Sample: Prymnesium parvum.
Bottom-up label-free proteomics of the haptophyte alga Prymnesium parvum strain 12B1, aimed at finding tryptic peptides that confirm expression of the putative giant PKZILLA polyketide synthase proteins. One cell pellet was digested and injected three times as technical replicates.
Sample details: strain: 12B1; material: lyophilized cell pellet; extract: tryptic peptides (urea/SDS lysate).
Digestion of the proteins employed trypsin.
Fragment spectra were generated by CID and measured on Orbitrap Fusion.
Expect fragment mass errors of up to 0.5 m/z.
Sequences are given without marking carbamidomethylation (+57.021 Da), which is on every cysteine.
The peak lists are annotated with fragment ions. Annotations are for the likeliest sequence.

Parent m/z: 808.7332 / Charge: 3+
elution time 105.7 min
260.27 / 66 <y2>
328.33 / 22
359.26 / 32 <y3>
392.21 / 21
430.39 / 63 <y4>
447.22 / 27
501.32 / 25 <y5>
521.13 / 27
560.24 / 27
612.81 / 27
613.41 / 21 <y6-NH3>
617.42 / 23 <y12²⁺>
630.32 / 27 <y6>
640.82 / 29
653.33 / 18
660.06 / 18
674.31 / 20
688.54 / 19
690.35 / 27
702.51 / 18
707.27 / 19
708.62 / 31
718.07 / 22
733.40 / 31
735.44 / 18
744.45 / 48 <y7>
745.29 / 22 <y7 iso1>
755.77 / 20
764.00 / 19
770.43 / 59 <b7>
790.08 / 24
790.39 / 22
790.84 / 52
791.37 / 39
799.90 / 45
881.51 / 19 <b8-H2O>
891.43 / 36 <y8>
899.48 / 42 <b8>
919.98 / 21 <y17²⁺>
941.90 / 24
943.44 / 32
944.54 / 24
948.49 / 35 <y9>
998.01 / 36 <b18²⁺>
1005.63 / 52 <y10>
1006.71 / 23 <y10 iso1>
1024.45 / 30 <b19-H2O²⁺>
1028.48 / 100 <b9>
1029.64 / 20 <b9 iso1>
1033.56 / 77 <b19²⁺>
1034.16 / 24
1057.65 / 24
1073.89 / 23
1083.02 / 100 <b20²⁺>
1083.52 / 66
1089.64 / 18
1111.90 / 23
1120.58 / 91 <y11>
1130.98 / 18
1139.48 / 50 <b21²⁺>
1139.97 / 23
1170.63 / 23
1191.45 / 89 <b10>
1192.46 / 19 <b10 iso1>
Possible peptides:
#1 TLQQDALEEYLDGGFNEAAVIK (0.99)
Modified residues: none
Chemical formula: C107H166N26O38
Error: -3.2 ppm
Bonds covered: 16 of 21
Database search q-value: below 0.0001
Source protein: Cytochrome c-553 (AB1Y20_021837, A0AB34JKX0)
Location: 81-102
Taxon: Prymnesium parvum
Order not fixed by the main ion series: T1-D5, A6-L7